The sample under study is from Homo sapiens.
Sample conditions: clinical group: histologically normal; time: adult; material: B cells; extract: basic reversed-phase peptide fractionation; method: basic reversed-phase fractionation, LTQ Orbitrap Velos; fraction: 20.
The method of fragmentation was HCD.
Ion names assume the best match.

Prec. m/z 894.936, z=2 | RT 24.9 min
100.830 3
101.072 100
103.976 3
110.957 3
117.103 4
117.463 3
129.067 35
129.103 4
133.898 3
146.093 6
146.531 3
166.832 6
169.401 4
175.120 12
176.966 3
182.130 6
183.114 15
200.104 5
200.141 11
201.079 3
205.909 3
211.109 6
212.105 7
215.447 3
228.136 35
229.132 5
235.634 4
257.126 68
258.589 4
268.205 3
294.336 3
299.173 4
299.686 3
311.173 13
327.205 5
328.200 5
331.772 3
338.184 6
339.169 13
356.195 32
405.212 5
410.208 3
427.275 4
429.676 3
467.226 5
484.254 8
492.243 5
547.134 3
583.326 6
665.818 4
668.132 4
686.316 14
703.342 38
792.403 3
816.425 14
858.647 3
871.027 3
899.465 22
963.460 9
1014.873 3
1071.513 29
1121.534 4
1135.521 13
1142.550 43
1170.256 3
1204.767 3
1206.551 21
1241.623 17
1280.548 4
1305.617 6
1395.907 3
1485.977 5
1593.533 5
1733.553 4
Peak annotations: {"a2": 101.072, "b3": 257.126, "y11-CH4SO": 1142.550, "y6": 703.342, "b2": 129.067, "QV internal": 228.136, "b4": 356.195, "y10-CH4SO": 1071.513, "y8-CH4SO": 899.465, "y11": 1206.551, "y12-CH4SO": 1241.623, "y6-NH3": 686.316, "y7": 816.425, "y10": 1135.521, "b4-NH3": 339.169, "y1": 175.120, "QV-CO internal": 200.141, "y8": 963.460, "b5": 484.254, "PN internal": 212.105, "y12": 1305.617, "b6": 583.326, "b4-H2O": 338.184, "a3": 229.132, "y3": 405.212, "b5-NH3": 467.226, "a4": 328.200, "y4": 492.243, "VQV internal": 327.205, "AQ internal": 200.104, "AQV internal": 299.173}
Hits: {"GAQVQVAGDM[Oxidation]LPNSTER": 0.99}
Mods: oxidation on M10
Matched intensity: 77%
Bond coverage: 12 of 16
Stretches of unproven order: G1-A2, G8-D9, P12-N13, T15-E16